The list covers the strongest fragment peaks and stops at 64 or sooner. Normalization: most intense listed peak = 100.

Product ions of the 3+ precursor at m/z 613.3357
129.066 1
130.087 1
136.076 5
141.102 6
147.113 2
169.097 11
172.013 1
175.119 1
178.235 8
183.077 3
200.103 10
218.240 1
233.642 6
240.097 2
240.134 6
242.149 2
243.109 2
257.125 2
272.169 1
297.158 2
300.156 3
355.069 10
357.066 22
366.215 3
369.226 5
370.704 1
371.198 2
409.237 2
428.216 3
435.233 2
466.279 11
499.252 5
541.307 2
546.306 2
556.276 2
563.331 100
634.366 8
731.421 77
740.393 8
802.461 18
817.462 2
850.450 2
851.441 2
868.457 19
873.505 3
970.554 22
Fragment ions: PA-CO internal 141.102 | PA internal 169.097 | y1 175.119 | b2-NH3 183.077 | b2 200.103 | y4^2 233.642 | PAA internal 240.134 | QL internal 242.149 | QQ internal 257.125 | y2 272.169 | QPA internal 297.158 | LDA internal 300.156 | y7^2 366.215 | y3 369.226 | b4 428.216 | y4 466.279 | b5 499.252 | y5-NH3 546.306 | y5 563.331 | y6 634.366 | y7 731.421 | b7 740.393 | y8 802.461 | b8-H2O 850.450 | b8 868.457 | y9 873.505 | y10 970.554
ID: AQLDALQQPAAPAPPPPR
Confidence: firm
Mods: none
Mass error: +0.3 ppm
Share of listed intensity explained: 83%
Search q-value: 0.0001
From protein: Myocardin-related transcription factor B isoform X1 (LOC113501128, A0A7E5WBB5)
Residues: 540-557
Neutral mass: 1836.985 Da

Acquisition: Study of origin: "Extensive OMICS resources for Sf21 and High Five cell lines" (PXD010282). Species in the dataset: Spodoptera frugiperda and Trichoplusia ni. Experimental condition: strain: High Five; material: cells; extract: tryptic peptides, high pH reversed-phase prefractionated; method: MaxQuant Andromeda peak list, HCD FTMS. The protease here was trypsin. Fragment m/z values are singly charged equivalents where a charge could be assigned, and as recorded otherwise.